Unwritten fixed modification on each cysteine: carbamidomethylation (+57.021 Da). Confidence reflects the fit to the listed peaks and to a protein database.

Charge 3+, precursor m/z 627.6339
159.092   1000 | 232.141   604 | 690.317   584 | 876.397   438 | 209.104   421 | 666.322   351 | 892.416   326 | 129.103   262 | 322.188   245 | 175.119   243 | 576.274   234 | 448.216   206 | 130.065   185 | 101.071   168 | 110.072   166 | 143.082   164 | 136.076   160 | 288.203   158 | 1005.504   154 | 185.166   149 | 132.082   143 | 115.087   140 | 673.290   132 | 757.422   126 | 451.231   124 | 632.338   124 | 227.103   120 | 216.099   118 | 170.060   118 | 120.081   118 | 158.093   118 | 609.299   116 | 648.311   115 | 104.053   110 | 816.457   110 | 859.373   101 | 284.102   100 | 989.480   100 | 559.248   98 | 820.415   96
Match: AHIEGTGPEIWNQTDGR
Confidence: secure, 99%
Modifications: none
Elemental formula: C80H121N25O28
Error: -0.8 ppm
Explained intensity: 74%
Bonds covered: 12 of 16
Protein match: Cysteine synthase (cysM, A0ABR4RA02)
Location: 159-175
Order taken from the database: A1-H2, G5-T6, P8-E9, T14-D15
Peak assignments: 175.119 (y1), 232.141 (y2), 448.216 (y4), 576.274 (y5), 690.317 (y6), 876.397 (y7), 989.480 (y8), 209.104 (b2), 322.188 (b3), 451.231 (b4), 609.299 (b6), 666.322 (b7), 892.416 (b9), 1005.504 (b10), 158.093 (y1-NH3), 216.099 (y4-NH3^2), 559.248 (y5-NH3), 673.290 (y6-NH3), 859.373 (y7-NH3), 648.311 (b7-H2O), 227.103 (internal-PE), 101.071 (imm(Q)), 110.072 (imm(H)), 159.092 (imm(W))

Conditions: The sample is from Bordetella bronchiseptica. Experimental condition: material: cells; medium: Stainer-Scholte medium. The digest was prepared with trypsin. Acquired on Q Exactive.